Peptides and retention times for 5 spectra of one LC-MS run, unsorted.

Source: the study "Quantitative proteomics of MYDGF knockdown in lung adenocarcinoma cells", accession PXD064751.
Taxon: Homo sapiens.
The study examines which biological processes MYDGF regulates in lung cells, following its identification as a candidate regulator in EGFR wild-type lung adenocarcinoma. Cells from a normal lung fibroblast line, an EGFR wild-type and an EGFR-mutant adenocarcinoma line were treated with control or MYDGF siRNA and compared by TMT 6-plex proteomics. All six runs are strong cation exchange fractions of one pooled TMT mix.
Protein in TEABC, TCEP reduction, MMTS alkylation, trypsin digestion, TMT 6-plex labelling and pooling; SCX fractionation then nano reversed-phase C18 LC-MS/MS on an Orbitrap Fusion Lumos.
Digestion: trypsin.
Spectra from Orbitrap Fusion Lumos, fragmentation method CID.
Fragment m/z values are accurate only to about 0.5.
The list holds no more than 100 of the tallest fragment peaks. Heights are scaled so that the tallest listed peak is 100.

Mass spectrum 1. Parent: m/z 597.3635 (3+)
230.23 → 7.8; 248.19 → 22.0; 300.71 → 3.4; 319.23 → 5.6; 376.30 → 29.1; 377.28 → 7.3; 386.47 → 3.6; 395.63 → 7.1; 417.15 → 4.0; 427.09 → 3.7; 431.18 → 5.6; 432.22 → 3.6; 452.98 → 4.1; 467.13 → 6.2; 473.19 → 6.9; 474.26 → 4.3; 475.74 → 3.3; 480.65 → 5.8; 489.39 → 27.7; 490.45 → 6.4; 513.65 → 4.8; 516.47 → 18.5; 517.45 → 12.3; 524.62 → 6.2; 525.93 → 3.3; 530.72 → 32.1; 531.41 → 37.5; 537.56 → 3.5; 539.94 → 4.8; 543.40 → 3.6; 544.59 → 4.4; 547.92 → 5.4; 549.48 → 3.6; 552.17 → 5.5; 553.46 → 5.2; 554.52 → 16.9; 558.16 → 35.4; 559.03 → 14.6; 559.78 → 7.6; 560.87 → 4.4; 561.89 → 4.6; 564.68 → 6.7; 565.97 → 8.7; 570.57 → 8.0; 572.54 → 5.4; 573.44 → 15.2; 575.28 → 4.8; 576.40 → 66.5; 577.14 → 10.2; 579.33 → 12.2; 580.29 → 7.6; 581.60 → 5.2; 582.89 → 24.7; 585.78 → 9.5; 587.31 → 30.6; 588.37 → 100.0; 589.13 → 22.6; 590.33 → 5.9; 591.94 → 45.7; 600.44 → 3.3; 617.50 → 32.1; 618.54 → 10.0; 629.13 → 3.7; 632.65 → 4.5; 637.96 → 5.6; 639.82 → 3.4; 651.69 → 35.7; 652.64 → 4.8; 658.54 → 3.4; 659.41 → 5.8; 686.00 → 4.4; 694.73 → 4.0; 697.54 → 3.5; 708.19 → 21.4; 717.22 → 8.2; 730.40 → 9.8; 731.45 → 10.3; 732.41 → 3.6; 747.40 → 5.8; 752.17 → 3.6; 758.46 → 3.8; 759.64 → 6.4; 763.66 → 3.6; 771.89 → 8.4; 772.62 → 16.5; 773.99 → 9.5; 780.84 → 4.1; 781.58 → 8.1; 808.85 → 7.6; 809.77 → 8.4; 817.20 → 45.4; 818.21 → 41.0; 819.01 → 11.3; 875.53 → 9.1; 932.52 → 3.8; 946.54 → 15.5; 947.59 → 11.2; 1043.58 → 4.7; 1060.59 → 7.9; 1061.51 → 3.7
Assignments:
- 376.30: y1 +K[TMT6plex]
- 489.39: y2 +I
- 617.50: y3 +Q
- 747.40: b4
- 932.52: b6 +NA
- 1060.59: b7 +Q
- 530.72: b7++
- 587.31: b8++ +I
- 651.69: b9++ +Q
- 708.19: b10++ +I
- 730.40: y4 or b4-NH3
- 377.28: y1 iso1
- 490.45: y2 iso1
- 618.54: y3 iso1
- 1061.51: b7 iso1
Call: [TMT6plex]-RPYTNAQIQIK[TMT6plex] (confidence 0.99)
Elution time: 22.0 minutes

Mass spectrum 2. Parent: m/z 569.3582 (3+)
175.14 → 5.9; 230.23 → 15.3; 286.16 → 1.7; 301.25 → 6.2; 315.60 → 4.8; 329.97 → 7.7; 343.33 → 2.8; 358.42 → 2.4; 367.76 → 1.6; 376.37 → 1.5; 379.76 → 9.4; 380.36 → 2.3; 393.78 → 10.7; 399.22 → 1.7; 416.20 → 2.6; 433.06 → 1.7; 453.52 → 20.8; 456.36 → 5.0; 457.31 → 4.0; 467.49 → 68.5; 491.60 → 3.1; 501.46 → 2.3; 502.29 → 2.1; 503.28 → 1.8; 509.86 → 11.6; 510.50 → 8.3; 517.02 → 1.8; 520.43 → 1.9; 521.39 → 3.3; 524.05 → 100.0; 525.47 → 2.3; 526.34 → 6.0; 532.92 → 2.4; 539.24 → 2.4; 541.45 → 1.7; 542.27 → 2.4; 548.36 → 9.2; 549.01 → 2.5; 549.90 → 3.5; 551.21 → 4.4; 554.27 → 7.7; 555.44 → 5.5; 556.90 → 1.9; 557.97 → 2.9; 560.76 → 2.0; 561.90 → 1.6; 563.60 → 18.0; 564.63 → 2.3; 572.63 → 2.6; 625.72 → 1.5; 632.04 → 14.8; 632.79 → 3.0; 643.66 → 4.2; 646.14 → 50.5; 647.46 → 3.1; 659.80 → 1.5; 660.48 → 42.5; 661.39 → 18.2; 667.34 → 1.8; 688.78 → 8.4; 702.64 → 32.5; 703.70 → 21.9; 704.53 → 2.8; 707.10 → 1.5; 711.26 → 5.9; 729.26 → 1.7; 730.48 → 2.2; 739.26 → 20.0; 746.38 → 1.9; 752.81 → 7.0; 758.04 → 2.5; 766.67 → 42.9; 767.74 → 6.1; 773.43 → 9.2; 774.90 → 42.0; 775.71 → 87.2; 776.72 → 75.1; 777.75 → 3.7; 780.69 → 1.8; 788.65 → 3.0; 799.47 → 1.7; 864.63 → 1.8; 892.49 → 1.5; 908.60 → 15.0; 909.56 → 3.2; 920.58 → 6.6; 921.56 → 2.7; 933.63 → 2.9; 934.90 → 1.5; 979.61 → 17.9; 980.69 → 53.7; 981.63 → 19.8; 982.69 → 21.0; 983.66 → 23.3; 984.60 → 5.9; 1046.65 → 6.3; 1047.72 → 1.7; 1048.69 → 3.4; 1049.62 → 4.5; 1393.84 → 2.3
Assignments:
- 175.14: y1 +R
- 416.20: y3 +LQ
- 660.48: y5 +PF
- 773.43: y6 +L
- 920.58: y7 +F
- 1048.69: y8 +Q
- 301.25: b1 +[TMT6plex]-A
- 393.78: b3++ +K[TMT6plex]Q
- 933.63: b4 +F
- 467.49: b4++
- 1046.65: b5 +L
- 524.05: b5++
- 572.63: b6++ +P
- 646.14: b7++ +F
- 702.64: b8++ +L
- 766.67: b9++ +Q
- 661.39: y5 iso1
- 921.56: y7 iso1
- 1047.72: b5 iso1
Call: [TMT6plex]-AK[TMT6plex]QFLPFLQR (confidence 0.99)
Elution time: 38.9 minutes

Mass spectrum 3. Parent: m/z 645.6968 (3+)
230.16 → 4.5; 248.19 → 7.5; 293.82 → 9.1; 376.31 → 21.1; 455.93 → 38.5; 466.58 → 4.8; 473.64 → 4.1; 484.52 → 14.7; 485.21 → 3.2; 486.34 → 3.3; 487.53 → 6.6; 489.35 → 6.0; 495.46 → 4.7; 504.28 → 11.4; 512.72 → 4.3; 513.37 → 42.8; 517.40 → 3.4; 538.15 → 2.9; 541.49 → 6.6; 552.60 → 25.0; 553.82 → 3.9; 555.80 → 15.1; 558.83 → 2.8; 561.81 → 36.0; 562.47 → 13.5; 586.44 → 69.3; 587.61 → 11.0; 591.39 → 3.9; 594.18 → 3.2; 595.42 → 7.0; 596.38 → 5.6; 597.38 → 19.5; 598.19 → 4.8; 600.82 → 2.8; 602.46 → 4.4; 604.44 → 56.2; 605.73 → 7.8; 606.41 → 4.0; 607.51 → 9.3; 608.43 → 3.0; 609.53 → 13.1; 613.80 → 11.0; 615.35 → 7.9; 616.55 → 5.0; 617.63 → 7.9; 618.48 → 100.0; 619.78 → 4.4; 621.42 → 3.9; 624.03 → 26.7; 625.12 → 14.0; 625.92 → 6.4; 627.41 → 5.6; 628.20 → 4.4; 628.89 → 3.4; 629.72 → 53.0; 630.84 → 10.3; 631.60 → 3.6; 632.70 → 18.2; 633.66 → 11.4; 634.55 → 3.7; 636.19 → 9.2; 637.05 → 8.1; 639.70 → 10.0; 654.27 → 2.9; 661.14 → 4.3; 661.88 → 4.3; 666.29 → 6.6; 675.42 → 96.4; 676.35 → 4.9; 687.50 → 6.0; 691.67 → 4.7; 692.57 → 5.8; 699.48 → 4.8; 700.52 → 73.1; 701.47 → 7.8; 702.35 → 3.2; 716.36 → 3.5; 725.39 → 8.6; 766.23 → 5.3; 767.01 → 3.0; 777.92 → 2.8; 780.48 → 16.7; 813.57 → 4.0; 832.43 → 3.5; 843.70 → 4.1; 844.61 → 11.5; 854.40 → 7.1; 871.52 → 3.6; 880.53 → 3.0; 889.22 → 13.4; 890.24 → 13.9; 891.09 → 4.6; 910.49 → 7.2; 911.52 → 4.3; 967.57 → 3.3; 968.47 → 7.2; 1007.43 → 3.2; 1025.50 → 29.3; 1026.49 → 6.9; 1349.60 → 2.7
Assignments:
- 376.31: y1 +K[TMT6plex]
- 489.35: y2 +L
- 586.44: y3 +P
- 293.82: y3++
- 700.52: y5 +GG
- 813.57: y6 +L
- 910.49: y7 +P
- 455.93: y7++
- 967.57: y8 +G
- 484.52: y8++
- 541.49: y10++ +GG
- 725.39: b4
- 854.40: b5 +E
- 968.47: b7 +GG
- 1025.50: b8 +G
- 561.81: b9++ +P
- 618.48: b10++ +L
- 1349.60: b12 +GG
- 675.42: b12++
- 609.53: b10-H2O++
- 504.28: b8-H2O++ or y9-NH3++
- 780.48: b14++ or y14-H2O++
- 639.70: precursor-H2O+++
- 587.61: y3 iso1
- 701.47: y5 iso1
- 1026.49: b8 iso1
Call: [TMT6plex]-QHTEEGGGPLGGPLK[TMT6plex] (confidence 0.99)
Elution time: 21.4 minutes

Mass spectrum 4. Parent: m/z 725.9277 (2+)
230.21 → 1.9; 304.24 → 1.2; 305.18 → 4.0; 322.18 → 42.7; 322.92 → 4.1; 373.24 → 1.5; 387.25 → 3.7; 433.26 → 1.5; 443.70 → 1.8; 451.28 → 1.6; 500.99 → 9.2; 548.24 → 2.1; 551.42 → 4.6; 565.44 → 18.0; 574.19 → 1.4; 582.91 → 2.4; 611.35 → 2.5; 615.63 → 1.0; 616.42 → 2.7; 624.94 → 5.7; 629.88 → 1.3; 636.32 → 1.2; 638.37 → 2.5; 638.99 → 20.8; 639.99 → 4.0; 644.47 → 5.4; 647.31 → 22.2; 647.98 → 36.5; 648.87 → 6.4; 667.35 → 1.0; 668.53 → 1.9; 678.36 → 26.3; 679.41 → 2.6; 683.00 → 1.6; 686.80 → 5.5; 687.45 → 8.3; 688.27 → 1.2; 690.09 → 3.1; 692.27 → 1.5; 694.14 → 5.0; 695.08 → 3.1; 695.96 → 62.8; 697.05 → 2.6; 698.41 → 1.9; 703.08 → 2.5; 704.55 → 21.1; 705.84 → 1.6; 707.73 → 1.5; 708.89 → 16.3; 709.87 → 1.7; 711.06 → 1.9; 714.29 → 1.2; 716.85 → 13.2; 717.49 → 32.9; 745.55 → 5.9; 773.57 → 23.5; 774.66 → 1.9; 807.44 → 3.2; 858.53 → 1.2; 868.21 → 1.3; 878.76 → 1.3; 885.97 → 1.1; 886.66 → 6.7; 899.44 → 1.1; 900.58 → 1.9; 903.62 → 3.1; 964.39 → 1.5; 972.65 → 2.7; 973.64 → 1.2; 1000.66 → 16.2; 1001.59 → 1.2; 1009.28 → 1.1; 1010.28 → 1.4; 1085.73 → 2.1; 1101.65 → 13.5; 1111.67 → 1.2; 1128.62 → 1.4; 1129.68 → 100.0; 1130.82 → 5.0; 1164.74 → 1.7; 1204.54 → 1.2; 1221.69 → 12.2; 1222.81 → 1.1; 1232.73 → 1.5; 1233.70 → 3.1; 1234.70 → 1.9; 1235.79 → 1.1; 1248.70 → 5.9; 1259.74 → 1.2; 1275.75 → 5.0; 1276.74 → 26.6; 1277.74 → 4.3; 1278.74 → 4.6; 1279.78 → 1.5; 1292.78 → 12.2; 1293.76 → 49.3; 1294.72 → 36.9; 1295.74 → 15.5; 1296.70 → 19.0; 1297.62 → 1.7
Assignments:
- 322.18: y2 +FR
- 678.36: y5 +LNE
- 807.44: y6 +E
- 582.91: y7++ +K[TMT6plex]
- 644.47: b2 +[TMT6plex]-GK[TMT6plex]
- 773.57: b3 +E
- 886.66: b4 +L
- 1000.66: b5 +N
- 500.99: b5++
- 1129.68: b6 +E
- 1276.74: b7 +F
- 638.99: b7++
- 305.18: y2-NH3
- 548.24: y4-NH3
- 616.42: a2
- 745.55: a3
- 972.65: a5
- 1101.65: a6
- 1248.70: a7
- 565.44: y4 or b6++
- 716.85: precursor-H2O++
- 679.41: y5 iso1
- 774.66: b3 iso1
- 1001.59: b5 iso1
- 1130.82: b6 iso1
- 1277.74: b7 iso1
Call: [TMT6plex]-GK[TMT6plex]ELNEFR (confidence 0.99)
Elution time: 20.1 minutes

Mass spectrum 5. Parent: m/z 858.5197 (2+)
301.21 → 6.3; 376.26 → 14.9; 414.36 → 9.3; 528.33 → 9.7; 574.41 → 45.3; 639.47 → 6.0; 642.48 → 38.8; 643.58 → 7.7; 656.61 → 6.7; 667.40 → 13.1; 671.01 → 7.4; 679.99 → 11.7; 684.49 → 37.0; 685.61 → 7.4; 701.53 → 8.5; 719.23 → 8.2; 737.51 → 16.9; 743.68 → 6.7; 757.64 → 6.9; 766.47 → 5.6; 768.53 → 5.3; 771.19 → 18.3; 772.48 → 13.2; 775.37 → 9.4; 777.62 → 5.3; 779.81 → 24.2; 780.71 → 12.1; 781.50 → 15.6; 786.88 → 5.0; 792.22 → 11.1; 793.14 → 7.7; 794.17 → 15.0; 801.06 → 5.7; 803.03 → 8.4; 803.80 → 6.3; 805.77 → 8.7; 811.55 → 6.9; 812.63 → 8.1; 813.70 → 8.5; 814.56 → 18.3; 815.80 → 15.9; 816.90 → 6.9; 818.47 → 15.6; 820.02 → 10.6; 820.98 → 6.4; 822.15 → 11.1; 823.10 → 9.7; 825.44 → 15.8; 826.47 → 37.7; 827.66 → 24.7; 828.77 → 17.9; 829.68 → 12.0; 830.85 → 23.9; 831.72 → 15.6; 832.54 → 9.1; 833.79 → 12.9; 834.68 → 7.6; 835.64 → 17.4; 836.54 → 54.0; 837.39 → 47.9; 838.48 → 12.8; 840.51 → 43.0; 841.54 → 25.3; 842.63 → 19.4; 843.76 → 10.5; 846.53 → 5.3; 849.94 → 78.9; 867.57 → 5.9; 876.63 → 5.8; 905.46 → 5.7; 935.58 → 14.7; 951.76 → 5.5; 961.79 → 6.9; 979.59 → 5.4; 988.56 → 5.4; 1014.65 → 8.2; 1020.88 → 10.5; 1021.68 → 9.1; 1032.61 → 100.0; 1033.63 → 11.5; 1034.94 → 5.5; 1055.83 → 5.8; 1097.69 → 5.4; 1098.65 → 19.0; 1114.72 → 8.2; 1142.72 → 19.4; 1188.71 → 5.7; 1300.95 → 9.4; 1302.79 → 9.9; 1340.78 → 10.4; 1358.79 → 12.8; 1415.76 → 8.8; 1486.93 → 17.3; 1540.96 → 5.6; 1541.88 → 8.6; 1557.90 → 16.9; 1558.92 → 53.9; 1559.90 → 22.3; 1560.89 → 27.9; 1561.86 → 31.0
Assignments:
- 376.26: y1 +K[TMT6plex]
- 574.41: y3 +PT
- 737.51: y4 +Y
- 935.58: y6 +PT
- 1032.61: y7 +P
- 1188.71: y8 +R
- 1302.79: y9 +N
- 1415.76: y10 +L
- 301.21: b1 +[TMT6plex]-A
- 414.36: b2 +L
- 528.33: b3 +N
- 684.49: b4 +R
- 781.50: b5 +P
- 979.59: b7 +PT
- 1142.72: b8 +Y
- 1340.78: b10 +PT
- 1014.65: y7-H2O
- 667.40: b4-NH3
- 961.79: b7-H2O
- 656.61: a4
- 951.76: a7
- 849.94: precursor-H2O++
- 685.61: b4 iso1
- 1033.63: y7 iso1
Call: [TMT6plex]-ALNRPPTYPTK[TMT6plex] (confidence 0.99)
Elution time: 19.5 minutes